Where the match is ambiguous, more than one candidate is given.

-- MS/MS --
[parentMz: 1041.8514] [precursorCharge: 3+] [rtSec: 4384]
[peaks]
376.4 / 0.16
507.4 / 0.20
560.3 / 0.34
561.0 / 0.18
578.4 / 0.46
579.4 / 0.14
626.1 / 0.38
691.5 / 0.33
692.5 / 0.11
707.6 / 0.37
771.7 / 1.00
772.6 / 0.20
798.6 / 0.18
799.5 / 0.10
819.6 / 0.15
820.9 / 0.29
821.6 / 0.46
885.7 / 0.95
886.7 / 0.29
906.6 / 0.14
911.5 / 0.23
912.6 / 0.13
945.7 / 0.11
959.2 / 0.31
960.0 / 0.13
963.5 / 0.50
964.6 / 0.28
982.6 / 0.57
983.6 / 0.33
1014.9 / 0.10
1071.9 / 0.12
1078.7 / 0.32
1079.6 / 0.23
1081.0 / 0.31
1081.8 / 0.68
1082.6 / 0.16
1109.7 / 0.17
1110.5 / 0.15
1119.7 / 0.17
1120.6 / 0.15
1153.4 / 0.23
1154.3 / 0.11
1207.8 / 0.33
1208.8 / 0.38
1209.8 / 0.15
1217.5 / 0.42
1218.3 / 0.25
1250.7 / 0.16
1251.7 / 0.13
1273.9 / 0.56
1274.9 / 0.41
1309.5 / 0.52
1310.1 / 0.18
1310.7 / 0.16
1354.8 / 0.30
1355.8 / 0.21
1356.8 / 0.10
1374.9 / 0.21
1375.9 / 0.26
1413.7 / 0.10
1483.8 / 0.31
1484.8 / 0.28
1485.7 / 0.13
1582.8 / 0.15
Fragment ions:
376.4,y1
507.4,y2
578.4,y3
691.5,y4
819.6,y5
906.6,y6
963.5,y7
1078.7,y8
1207.8,y9
1354.8,y10
1483.8,y11
1582.8,y12
798.6,b5
982.6,b7
1119.7,b8
1250.7,b9
626.1,b9 2+
1413.7,b10
707.6,b10 2+
771.7,b11 2+
820.9,b12 2+
885.7,b13 2+
959.2,b14 2+
1081.0,b16 2+
1109.7,b17 2+
1153.4,b18 2+
1217.5,b19 2+
1273.9,b20 2+
1309.5,b21 2+
1374.9,b22 2+
945.7,y7-H2O
560.3,b8 2+ or y3-H2O
911.5,b6 or y22 3+
1071.9,y16 2+ or b16-H2O 2+
692.5,y4 M+1
799.5,b5 M+1
983.6,b7 M+1
1079.6,y8 M+1
1120.6,b8 M+1
1251.7,b9 M+1
1355.8,y10 M+1
1484.8,y11 M+1
Best match: [TMT6plex]-YFGSNIAHMYQVEFEDGSQIAMK[TMT6plex] (firm, 99%)
Formula: C135[13C]8H213N31[15N]2O41S2 | Theoretical neutral mass: 3122.5247 Da | Precursor error: +2.4 ppm | Intensity explained: 72% | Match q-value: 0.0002 | Species: Homo sapiens

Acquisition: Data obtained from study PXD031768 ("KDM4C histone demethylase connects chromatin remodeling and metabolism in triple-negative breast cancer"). Source organism: Homo sapiens. Conditions of this sample: extract: KDM4C chromatin immunoprecipitation (RIME). The enzyme used for digestion was trypsin. Fragment spectra were generated by CID and measured on LTQ Orbitrap Velos. Expect fragment mass errors of up to 0.5 m/z.